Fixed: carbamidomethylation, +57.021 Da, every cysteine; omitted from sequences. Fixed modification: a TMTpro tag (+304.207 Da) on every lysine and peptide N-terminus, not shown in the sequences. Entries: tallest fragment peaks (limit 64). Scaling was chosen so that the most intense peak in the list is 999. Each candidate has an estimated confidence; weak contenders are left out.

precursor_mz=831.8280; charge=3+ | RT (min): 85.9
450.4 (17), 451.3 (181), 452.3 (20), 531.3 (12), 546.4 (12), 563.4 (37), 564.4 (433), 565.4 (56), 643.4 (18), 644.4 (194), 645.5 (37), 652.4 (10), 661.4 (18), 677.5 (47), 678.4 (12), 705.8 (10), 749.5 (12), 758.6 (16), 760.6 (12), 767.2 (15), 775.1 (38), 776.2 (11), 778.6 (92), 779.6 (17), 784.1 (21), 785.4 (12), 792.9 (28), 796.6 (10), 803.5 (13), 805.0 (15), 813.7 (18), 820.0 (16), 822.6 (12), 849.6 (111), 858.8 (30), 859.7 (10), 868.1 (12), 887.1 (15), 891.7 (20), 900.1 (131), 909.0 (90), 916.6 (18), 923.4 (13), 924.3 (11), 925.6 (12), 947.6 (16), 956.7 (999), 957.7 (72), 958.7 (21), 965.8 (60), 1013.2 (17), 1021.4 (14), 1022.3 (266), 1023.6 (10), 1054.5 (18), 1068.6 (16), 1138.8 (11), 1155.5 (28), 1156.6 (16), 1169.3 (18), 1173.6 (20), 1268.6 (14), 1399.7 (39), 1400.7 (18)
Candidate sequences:
#1 LLLPPTESGSESSITILK: 0.99
Formula: C100[13C]14H195N21[15N]4O35; Theoretical neutral mass: 2492.4599 Da; Precursor error: +0.9 ppm; Cleavages seen: 5 of 17; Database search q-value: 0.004; Organism: Homo sapiens; Observed mass: 2492.462 Da
Fragment matches: 451.3 -> y1, 452.3 -> y1 iso1, 564.4 -> y2, 565.4 -> y2 iso1, 644.4 -> b3, 645.5 -> b3 iso1, 677.5 -> y3, 678.4 -> y3 iso1, 778.6 -> y4, 779.6 -> y4 iso1, 792.9 -> b13-H2O++, 849.6 -> b14-H2O++, 858.8 -> b14++, 900.1 -> b15-H2O++, 909.0 -> b15++, 956.7 -> b16-H2O++, 965.8 -> b16++, 1022.3 -> b17++

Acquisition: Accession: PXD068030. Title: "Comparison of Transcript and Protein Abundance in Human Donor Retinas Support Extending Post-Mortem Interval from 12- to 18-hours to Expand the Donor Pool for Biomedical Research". Sample organism: Homo sapiens. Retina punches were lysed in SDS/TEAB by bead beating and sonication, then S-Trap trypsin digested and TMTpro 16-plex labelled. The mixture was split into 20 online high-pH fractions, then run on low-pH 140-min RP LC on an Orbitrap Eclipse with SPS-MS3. Conditions of this sample: material: retina (macular punch inferior to fovea); mixed in multiplex: post-mortem interval 12 h and 18 h, 7 donors; fraction: high pH fraction 32% acetonitrile. The enzyme used for digestion was trypsin. The instrument was Orbitrap Eclipse, and the fragmentation method was CID. Fragments were measured at unit resolution, so match them within 0.5 m/z.